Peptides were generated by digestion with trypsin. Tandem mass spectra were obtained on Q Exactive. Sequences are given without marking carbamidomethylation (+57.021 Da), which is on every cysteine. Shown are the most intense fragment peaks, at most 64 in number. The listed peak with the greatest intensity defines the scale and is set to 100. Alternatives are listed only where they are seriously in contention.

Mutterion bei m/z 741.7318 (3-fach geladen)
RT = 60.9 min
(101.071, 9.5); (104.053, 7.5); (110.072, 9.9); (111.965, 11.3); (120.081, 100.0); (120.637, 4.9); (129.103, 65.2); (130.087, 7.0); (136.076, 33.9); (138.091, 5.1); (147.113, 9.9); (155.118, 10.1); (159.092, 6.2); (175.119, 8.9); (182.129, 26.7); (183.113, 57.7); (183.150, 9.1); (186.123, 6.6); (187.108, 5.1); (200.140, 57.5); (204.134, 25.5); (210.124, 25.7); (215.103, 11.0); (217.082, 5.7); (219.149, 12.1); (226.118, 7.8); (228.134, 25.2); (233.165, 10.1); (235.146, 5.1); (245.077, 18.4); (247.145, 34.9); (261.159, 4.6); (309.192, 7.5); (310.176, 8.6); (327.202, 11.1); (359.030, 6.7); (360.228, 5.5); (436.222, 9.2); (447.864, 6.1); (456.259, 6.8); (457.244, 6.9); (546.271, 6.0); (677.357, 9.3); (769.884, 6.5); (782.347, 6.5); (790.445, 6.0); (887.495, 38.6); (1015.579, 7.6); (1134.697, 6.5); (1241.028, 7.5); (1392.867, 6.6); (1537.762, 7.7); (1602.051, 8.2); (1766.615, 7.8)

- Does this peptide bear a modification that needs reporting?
  No, there is none to report.

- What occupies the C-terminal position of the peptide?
  K, lysine.

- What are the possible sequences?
  QVVFLVDEYDKPLLQTMGK
Estimated probability: 99%

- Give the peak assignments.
  147.113  y(1)
204.134  y(2)
436.222  y(4)
677.357  y(6)
790.445  y(7)
887.495  y(8)
1015.579  y(9)
1537.762  y(13)
228.134  b(2)
327.202  b(3)
129.103  y(1)-H2O
130.087  y(1)-NH3
186.123  y(2)-H2O
187.108  y(2)-NH3
546.271  y(5)-H2O
210.124  b(2)-H2O
309.192  b(3)-H2O
310.176  b(3)-NH3
456.259  b(4)-H2O
457.244  b(4)-NH3
101.071  a(1)
200.140  a(2)
215.103  VD internal
217.082  DE-CO internal
219.149  VF-CO internal
233.165  FL-CO internal
245.077  DE internal
247.145  VF internal
261.159  FL internal
360.228  VFL internal
104.053  imm M
120.081  imm F
136.076  imm Y